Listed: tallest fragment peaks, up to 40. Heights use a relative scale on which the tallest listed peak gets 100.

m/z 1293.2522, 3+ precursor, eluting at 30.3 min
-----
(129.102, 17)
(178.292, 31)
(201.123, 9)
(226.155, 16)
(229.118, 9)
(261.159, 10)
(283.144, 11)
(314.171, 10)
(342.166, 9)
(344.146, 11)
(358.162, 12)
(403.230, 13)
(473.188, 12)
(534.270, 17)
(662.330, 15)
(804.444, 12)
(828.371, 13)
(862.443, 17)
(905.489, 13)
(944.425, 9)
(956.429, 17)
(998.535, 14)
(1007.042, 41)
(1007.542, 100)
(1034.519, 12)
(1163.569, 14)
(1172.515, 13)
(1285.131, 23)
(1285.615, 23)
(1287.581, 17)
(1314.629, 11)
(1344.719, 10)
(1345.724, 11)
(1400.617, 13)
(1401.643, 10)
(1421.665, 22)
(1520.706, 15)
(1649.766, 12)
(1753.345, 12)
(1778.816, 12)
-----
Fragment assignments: 804.44 y7; 905.49 y8; 1034.52 y9; 1163.57 y10; 1421.67 y12; 1520.71 y13; 1649.77 y14; 1778.82 y15; 342.17 b3; 828.37 b7; 956.43 b8; 1172.52 b10; 1400.62 b12; 129.10 y1-H2O; 314.17 a3; 1287.58 p-NH3(3+); 344.15 int(DID); 358.16 int(ELD); 473.19 int(DLED)
Peptide: (+42.01)-ADIDNKEQSELDQDLEDVEEVEEEETGEETKIK
Certainty: very likely
Modified residues: acetylation on the N-terminus
Formula: C159H253N39O73
Mass error: +1.6 ppm
Explained intensity: 38%
Protein: Nucleosome assembly protein 1-like 1 (Nap1l1, P28656)

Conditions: Organism(s): Mus musculus. Experimental condition: material: chromatoid body from testis; genotype: control (Smg6 floxed, Ngn3-Cre negative); extract: DDX4 immunoprecipitation (chromatoid body isolation). Digested with trypsin. Instrument = LTQ Orbitrap Elite; fragmentation = HCD.